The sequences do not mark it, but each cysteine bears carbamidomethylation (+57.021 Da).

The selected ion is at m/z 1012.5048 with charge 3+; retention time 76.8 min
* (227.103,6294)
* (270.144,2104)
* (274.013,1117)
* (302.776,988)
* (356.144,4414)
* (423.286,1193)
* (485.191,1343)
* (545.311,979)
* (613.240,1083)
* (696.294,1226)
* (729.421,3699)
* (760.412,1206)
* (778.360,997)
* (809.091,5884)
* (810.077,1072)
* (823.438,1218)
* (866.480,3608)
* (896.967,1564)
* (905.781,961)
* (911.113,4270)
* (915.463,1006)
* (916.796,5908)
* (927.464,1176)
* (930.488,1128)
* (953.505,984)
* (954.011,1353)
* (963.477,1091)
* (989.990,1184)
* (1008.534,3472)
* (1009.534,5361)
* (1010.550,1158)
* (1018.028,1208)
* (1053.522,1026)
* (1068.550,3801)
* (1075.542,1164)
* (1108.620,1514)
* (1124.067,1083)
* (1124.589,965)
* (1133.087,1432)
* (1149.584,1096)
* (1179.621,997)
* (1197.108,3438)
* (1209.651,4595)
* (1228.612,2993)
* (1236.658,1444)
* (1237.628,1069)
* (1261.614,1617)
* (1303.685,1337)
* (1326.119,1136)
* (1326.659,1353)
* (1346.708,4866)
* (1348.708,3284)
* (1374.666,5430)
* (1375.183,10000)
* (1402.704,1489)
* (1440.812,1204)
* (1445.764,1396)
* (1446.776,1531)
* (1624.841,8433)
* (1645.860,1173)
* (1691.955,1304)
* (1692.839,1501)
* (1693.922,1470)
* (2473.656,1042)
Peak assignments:
y6: 729.42
y7 +H: 866.48
y10 +TEL: 1209.65
y11 +H: 1346.71
y12 +V: 1445.76
y14 +AE: 1645.86
y14++: 823.44
y15++ +F: 896.97
y16++ +I: 953.51
y17++ +E: 1018.03
y18++ +T: 1068.55
y20++ +EQ: 1197.11
y21++ +E: 1261.61
y23++ +PE: 1374.67
y19-NH3++: 1124.07
b3-H2O: 270.14
int PEE: 356.14
int PEEEQ: 613.24
y16++ isotope: 954.01
y12 isotope: 1446.78
Proposed peptides:
* SSIPEEEQTEIFAEVHTELHALELQR (99%)
Mods: none; Chemical formula: C132H207N35O47; Calculated mass: 3034.4884 Da; Error: +1.4 ppm; Explained intensity: 34%; Cleavages seen: 13 of 25; From protein: Large ribosomal subunit protein bL19m (mRpL19, Q9VHN6); Location: 265-290; Taxon: Drosophila melanogaster; Observed mass: 3034.493 Da; Order not fixed by the main ion series: S1-I3, P4-E5, E7-Q8, A13-E14, T17-L19, A21-R26

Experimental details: This sample is of Drosophila melanogaster origin. Digestion of the proteins employed trypsin. Fragmentation was carried out by HCD, with Q Exactive HF as the instrument.